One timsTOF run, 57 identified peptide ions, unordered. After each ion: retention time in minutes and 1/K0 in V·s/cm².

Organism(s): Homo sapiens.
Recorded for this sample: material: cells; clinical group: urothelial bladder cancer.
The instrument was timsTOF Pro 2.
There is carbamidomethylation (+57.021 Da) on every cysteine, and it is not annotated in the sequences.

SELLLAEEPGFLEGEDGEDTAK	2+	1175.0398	35.8	1.226
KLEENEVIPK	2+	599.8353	12.9	0.876
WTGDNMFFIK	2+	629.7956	35.3	0.887
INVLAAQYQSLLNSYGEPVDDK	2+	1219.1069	38.0	1.237
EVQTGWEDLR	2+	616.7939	23.8	0.893
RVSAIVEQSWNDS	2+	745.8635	22.1	0.962
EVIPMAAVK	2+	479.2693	22.7	0.779
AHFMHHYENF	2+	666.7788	13.7	0.926
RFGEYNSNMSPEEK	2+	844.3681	12.7	1.021
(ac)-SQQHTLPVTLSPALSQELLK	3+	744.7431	37.9	1.000
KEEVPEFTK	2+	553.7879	12.8	0.834
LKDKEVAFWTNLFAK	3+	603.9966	35.5	0.801
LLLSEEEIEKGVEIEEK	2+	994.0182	31.4	1.177
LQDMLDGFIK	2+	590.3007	34.9	0.860
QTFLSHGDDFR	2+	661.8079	17.8	0.930
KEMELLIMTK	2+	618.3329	27.0	0.909
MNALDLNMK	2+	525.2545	25.6	0.833
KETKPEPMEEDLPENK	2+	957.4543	11.4	1.091
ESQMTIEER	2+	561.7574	11.6	0.850
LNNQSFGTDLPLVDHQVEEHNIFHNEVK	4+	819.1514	30.9	0.998
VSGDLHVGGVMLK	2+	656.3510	22.5	0.928
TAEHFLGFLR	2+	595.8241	30.4	0.899
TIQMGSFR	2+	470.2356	20.0	0.769
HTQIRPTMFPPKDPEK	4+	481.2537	13.3	0.823
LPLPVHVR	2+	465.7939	20.7	0.800
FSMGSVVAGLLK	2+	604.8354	40.5	0.895
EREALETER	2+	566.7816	6.9	0.840
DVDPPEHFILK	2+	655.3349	26.0	0.927
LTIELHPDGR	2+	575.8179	20.0	0.875
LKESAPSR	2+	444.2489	5.6	0.764
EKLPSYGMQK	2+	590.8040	12.4	0.866
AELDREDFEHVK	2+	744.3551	13.8	0.961
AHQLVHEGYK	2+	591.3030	6.8	0.851
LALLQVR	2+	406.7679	27.5	0.763
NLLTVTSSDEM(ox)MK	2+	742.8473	23.8	0.968
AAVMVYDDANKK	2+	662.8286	11.5	0.942
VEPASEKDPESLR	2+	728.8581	9.9	0.949
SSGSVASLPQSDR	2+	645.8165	11.9	0.886
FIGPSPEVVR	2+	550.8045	22.4	0.836
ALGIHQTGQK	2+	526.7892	7.5	0.820
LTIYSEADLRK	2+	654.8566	19.4	0.943
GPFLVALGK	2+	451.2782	31.4	0.783
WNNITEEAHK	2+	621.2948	11.3	0.881
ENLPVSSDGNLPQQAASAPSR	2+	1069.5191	20.5	1.141
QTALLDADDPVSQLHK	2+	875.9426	25.6	1.073
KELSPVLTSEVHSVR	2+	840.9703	17.1	1.138
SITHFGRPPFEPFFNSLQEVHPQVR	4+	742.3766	34.2	1.015
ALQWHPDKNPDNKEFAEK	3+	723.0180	13.9	0.924
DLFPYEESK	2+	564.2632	26.6	0.856
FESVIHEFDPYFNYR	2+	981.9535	35.4	1.137
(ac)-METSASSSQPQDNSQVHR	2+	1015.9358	11.0	1.142
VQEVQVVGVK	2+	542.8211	16.6	0.838
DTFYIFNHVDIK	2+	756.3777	33.6	1.008
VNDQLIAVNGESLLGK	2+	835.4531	32.6	1.063
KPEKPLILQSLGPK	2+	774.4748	22.0	1.012
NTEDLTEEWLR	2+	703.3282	31.7	0.931
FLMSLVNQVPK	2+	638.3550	33.6	0.948